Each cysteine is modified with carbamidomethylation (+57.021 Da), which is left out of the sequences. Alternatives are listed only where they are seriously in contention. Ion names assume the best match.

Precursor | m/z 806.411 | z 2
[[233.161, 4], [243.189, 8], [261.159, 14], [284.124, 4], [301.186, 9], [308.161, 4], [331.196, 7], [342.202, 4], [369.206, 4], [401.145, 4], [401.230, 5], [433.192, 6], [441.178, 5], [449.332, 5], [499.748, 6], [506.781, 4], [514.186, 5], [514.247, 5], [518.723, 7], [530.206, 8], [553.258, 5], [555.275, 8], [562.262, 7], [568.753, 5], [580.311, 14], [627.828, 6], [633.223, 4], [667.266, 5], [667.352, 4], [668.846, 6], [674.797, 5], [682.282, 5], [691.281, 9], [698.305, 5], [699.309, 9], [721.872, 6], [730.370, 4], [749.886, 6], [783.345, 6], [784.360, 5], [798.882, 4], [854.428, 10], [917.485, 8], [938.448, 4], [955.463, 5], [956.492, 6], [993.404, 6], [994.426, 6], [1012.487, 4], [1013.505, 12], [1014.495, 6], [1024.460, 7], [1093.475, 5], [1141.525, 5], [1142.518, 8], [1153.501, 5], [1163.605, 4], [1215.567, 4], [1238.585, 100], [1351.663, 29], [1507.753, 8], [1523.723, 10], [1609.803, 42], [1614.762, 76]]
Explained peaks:
955.46  y8
1012.49  y9 +G
1141.53  y10 +E
1238.59  y11 +P
1351.66  y12 +L
261.16  b2 +LF
938.45  y8-17
562.26  y10-18^2
233.16  a2
284.12  internal PEG
Best candidate: LFLPEGPCDHTVVK
Posterior probability: 90%
Matched intensity: 29%
From protein: Superkiller complex protein 2 (SKIC2, Q15477)
Protein positions: 906-919
Taxon: Homo sapiens
Residues the ladder does not order: L1-F2, P7-K14

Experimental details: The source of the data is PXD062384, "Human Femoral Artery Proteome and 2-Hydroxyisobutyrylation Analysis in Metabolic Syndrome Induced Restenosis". Organism: Homo sapiens. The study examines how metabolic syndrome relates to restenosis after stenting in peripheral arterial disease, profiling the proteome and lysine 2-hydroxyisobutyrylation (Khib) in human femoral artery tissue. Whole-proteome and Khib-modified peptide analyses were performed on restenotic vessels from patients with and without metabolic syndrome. The protease used was trypsin. Instrument: timsTOF Pro. Processing: isotope clusters collapsed and converted to charge 1; other peaks left as measured.